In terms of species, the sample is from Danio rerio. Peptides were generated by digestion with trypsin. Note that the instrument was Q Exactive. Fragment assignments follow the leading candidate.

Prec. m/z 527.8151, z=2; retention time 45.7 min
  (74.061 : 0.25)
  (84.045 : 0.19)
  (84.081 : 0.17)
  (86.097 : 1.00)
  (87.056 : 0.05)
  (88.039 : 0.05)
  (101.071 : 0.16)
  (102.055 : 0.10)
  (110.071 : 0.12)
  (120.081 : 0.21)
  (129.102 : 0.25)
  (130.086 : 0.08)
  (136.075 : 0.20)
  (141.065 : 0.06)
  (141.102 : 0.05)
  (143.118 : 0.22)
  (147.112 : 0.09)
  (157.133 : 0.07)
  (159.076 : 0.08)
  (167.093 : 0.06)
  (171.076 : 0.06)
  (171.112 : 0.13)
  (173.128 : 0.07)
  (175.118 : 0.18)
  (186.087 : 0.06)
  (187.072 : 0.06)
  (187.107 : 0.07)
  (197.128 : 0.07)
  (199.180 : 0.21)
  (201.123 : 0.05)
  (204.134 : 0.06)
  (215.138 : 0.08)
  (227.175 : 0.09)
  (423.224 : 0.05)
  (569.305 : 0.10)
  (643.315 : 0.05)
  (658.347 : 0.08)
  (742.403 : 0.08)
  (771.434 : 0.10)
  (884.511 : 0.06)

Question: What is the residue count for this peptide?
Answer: Residues: 9.

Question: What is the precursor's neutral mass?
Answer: Neutral mass = 2 × (m/z − 1.00728) = 1053.616 Da.

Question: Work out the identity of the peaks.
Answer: 84.05 -> E-H2O immonium; 84.08 -> K-NH3 immonium; 86.10 -> L/I immonium; 102.06 -> E immonium; 143.12 -> a2; 171.11 -> b2; 175.12 -> y1; 658.35 -> y5; 771.43 -> y6; 884.51 -> y7

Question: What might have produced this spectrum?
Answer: AVIIEPEKR
Confidence in the match: fairly high, 95%
Other possibilities: -

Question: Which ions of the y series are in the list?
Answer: y1, y5, y6 and y7.

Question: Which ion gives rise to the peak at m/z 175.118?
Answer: That peak, m/z 175.118, is y1: the last residue (R), charge 1+.

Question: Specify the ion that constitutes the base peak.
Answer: The peak at m/z 86.097 is assigned to L/I immonium, which represents the immonium ion of leucine or isoleucine.

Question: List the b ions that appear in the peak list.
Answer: b2.